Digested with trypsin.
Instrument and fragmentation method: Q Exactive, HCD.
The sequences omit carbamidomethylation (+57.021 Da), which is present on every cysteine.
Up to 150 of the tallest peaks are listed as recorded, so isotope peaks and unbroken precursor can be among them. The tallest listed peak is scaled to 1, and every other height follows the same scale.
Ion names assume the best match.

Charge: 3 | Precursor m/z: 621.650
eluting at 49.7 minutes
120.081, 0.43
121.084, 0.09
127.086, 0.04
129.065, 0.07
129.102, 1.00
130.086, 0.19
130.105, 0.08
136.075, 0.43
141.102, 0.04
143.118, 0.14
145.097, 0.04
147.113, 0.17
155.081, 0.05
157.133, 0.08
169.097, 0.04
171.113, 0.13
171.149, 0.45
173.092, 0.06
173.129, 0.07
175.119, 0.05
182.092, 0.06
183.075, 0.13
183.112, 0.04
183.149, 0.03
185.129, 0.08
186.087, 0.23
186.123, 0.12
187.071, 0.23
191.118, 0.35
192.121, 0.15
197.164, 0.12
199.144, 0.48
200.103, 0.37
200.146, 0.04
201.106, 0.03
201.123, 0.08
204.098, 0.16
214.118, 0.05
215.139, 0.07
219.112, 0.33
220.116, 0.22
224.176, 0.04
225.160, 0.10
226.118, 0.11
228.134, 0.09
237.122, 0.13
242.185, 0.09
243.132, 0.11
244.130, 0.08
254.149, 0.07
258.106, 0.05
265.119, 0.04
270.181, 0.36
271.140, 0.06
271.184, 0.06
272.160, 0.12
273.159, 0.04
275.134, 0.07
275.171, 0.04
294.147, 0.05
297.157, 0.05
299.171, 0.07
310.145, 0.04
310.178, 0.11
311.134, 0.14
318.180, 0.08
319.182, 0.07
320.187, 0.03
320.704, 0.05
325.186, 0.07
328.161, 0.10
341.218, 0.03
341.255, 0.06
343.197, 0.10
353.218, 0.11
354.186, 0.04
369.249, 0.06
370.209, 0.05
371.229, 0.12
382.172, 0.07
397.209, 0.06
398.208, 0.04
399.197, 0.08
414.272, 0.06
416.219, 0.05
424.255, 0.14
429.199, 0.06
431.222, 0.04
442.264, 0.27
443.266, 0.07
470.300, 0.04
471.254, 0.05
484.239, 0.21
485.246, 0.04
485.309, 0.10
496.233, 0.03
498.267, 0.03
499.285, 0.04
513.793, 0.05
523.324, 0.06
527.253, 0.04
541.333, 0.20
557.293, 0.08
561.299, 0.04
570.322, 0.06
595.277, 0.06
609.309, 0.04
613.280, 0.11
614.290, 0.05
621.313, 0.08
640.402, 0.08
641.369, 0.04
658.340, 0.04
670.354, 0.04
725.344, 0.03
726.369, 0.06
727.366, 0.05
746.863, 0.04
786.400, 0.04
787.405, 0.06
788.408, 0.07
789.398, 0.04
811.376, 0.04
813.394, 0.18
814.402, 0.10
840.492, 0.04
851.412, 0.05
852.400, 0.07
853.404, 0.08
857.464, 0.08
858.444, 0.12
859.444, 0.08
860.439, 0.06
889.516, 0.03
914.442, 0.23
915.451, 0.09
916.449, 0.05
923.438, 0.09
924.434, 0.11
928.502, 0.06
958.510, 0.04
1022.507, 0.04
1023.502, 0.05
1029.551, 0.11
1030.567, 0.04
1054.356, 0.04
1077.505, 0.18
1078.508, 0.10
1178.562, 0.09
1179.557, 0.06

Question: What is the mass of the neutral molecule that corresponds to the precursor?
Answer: 1861.928 Da, the result of (m/z minus 1.00728) times 3.

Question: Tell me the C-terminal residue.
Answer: It is lysine (K).

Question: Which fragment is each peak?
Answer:
147.113 → y1
310.178 → y2
397.209 → y3
484.239 → y4
613.280 → y5
726.369 → y6
813.394 → y7
914.442 → y8
1077.505 → y9
1178.562 → y10
746.863 → y13++
811.376 → y14++
242.185 → b2
371.229 → b3
442.264 → b4
557.293 → b5
343.197 → b6++
129.102 → y1-H2O
130.086 → y1-NH3
595.277 → y5-H2O
224.176 → b2-H2O
225.160 → b2-NH3
353.218 → b3-H2O
424.255 → b4-H2O
725.344 → b13-NH3++
414.272 → a4
429.199 → int LEAD
136.075 → imm Y
130.105 → y1-H2O 13C
443.266 → b4 13C
485.246 → y4 13C
727.366 → y6 13C
814.402 → y7 13C
915.451 → y8 13C
916.449 → y8 13C2
1078.508 → y9 13C
1179.557 → y10 13C

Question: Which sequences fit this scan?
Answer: KLEADKTYTSLESSYK, 99%
Likely also present: VVAVTAVQAQAQG, 2+, precursor 621.34. Ions: b2 199.144, y2 204.098, b3 270.181, y3 275.134, b4 369.249, b5 470.300, b6 541.333, b7 640.402